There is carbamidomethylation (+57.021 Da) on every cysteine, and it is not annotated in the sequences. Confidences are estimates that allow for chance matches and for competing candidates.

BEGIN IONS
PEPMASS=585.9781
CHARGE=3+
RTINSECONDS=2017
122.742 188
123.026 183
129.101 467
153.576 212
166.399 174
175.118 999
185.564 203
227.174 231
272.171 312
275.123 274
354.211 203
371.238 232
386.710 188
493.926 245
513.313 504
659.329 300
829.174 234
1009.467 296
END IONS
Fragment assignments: y1 +R 175.12, y3 +PV 371.24, y5 +AA 513.31, b2 +HH 275.12, b6 659.33, b7++ +L 386.71, y3-NH3 354.21
Best candidate: HHVVADLASQNAAAPVR (prob. 90%)
Error: -2.9 ppm
Protein's organism: Nitrospira moscoviensis
Residues the ladder does not order: V3-D6, A8-A12, P15-V16

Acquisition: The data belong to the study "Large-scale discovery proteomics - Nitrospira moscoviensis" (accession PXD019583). Organism of origin: Nitrospira moscoviensis. The sample: run type: fraction series; strain: M-1; genome: NZ_CP011801.1; material: cells; medium: NOB mineral salts medium with nitrite; setting: membrane bioreactor, steady state; extract: soluble protein fraction, high pH reversed-phase fractionated; fraction: high pH fraction 8. Digestion: trypsin. Spectrometer: Q Exactive.